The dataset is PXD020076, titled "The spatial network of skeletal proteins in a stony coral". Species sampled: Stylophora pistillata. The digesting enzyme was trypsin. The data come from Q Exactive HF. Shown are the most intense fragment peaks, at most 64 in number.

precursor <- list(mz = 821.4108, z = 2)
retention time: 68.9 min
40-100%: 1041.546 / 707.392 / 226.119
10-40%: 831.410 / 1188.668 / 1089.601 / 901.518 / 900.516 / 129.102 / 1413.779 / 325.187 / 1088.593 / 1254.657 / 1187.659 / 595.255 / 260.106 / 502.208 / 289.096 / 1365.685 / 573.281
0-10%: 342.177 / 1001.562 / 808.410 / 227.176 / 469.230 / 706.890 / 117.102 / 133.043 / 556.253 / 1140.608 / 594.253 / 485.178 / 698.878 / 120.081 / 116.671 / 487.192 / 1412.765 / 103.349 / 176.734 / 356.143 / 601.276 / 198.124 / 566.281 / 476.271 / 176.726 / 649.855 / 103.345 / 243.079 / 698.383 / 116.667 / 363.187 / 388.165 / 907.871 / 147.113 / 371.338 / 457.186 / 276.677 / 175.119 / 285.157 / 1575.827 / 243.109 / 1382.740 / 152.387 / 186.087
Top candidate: VC[+57.0215]QGGVPLPEEIESK - secure, 99%
Mods: carbamidomethylation on C2 | Error: -0.6 ppm | Bonds covered: 8 of 14 | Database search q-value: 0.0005 | Residues whose order the peaks leave open: V1-C2, P7-L8, P9-E11, E13-S14
Marked peaks: y1-H2O 129.10 | immonium C(cam) 133.04 | y1 147.11 | QGG internal 243.11 | b2 260.11 | QGGV internal 342.18 | PEE internal 356.14 | y3 363.19 | b3 388.17 | LPEE internal 469.23 | y4 476.27 | b5-NH3 485.18 | b5 502.21 | PLPEE internal 566.28 | a6 573.28 | b6 601.28 | y7 831.41 | y9 1041.55 | y10 1140.61 | y12 1254.66 | y13-NH3 1365.69
Likely interfering peptide: KVPQVSTPTLVEVSR [z=2] - y1 175.12 | y8 900.52 | y9 1001.56 | y10 1088.59 | y11 1187.66